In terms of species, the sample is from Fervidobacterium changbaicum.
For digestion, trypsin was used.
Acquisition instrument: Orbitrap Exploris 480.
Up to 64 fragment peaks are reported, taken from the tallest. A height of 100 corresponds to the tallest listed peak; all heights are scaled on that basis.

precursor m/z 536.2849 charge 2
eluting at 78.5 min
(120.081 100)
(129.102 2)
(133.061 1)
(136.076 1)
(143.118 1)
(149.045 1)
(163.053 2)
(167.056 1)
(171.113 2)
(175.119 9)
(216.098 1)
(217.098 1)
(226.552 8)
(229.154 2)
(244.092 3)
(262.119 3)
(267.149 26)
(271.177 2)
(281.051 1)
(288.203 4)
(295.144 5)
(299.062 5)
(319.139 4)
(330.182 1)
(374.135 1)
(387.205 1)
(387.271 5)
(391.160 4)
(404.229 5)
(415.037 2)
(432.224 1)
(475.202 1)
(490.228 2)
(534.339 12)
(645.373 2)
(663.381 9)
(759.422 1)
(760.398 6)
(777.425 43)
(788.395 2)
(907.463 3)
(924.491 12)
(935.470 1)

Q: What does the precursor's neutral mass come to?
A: It is 1070.555 Da, since (m/z − 1.00728) × 2 gives that value.

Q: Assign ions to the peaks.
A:
175.119,y_1+ +R
288.203,y_2+ +I
387.271,y_3+ +V
534.339,y_4+ +F
663.381,y_5+ +E
777.425,y_6+ +N
924.491,y_7+ +F
295.144,b_2+ +FF
271.177,y_2-NH3+
645.373,y_5-H2O+
759.422,y_6-H2O+
760.398,y_6-NH3+
907.463,y_7-NH3+
267.149,a_2+
216.098,int(NE-CO)
244.092,int(NE)
262.119,int(FN)
391.160,int(FNE)
490.228,int(NEFV)
120.081,Imm-F

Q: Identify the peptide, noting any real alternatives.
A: FFNEFVIR, 99%

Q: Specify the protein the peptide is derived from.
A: Probable glycine dehydrogenase (decarboxylating) subunit 1 (gcvPA, A0ABX5QQR5), residues 378 to 385.

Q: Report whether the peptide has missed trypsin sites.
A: Count: 0.

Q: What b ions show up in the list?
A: b2.